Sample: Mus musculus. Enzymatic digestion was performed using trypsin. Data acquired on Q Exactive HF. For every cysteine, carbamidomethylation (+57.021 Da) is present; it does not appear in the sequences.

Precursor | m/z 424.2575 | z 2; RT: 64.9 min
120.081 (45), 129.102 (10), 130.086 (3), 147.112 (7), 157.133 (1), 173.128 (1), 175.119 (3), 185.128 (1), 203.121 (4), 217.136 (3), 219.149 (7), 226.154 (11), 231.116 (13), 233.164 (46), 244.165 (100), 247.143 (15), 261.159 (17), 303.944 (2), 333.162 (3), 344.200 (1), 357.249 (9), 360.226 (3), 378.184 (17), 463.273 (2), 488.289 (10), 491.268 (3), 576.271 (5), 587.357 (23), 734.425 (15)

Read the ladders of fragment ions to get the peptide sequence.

The precursor at m/z 424.2575, charge 2+, has a neutral mass of 846.500 Da.

Starting from water plus a proton (19.018), the y series reads from the C-terminus:
y1 147.112: +128.094 = K
y2 244.165: +97.053 = P
y3 357.249: +113.084 = L/I
y4 488.289: +131.040 = M
y5 587.357: +99.068 = V
y6 734.425: +147.068 = F
MH+ exceeds the last y ion by 113.08, corresponding to L/I

For the b series, read from the N-terminus and start from a proton (1.007):
b2 261.159: +260.152 = a gap that could be F + L/I
b3 360.226: +99.067 = V
b4 491.268: +131.042 = M
End of the b ladder to MH+ - H2O: 338.23 = a gap that this step does not resolve

We match the spectrum to IFVMIPK, calculated mass 846.504 Da. These steps cannot tell L from I.

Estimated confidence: 0.99
Ions assigned: y2 = 244.165; a2 = 233.164; Imm-F = 120.081; y5 = 587.357; b2 = 261.159; FVM internal = 378.184; FV internal = 247.143; y6 = 734.425; VM internal = 231.116; y2-H2O = 226.154; y1-H2O = 129.102; y4 = 488.289; y3 = 357.249; y1 = 147.112; FV-CO internal = 219.149; VM-CO internal = 203.121; b4 = 491.268; b3 = 360.226; y1-NH3 = 130.086; a4 = 463.273; VMI internal = 344.200